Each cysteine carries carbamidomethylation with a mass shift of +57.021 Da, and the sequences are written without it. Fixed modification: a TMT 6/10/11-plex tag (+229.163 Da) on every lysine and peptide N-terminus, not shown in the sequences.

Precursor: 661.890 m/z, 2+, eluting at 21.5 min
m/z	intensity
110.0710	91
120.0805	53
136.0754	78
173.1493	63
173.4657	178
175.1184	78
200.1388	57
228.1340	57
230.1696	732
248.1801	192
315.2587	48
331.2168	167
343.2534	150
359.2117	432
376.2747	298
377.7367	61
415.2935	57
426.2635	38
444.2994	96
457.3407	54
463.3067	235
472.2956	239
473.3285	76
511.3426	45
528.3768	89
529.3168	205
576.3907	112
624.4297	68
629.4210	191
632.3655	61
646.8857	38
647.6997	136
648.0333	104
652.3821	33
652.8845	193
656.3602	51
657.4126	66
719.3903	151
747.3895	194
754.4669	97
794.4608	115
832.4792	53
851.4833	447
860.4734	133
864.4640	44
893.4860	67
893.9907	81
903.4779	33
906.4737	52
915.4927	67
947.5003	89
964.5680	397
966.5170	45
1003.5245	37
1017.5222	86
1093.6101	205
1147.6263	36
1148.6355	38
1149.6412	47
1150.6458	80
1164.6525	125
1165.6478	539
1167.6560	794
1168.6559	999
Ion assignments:
whole tag	230.1696
y6	851.4833
b1	359.2117
y7	964.5680
y1	376.2747
b2	472.2956
y2	463.3067
b3	529.3168
b5	747.3895
precursor-H2O++	652.8845
a1	331.2168
a5	719.3903
b6	860.4734
y5	794.4608
y3	576.3907
a2	444.2994
b7	947.5003
a6	832.4792
Possible sequences: {"ELGMSLSK": 0.99}
Modifications: only the fixed ones
Theoretical neutral mass: 1321.7681 Da
Explained intensity: 43%
Cleavages seen: 6 of 7
Protein match: Nucleolar protein 58 (CTHT_0006520, G0RYF6)
Residues: 509-516
Protein's organism: Chaetomium thermophilum
Measured neutral mass: 1321.765 Da

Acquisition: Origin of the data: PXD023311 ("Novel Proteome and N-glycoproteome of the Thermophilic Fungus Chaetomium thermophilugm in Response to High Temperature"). This one is from Thermochaetoides thermophila. Sample details: strain: CGMCC 3.17990; material: mycelium; medium: CCM medium; time: 3 days growth; temperature: 30, 50 and 55 °C mixed in one TMT set; fraction: 10. Digestion enzyme: trypsin. The peptide ions were fragmented by HCD; the mass spectrometer was Q Exactive Plus.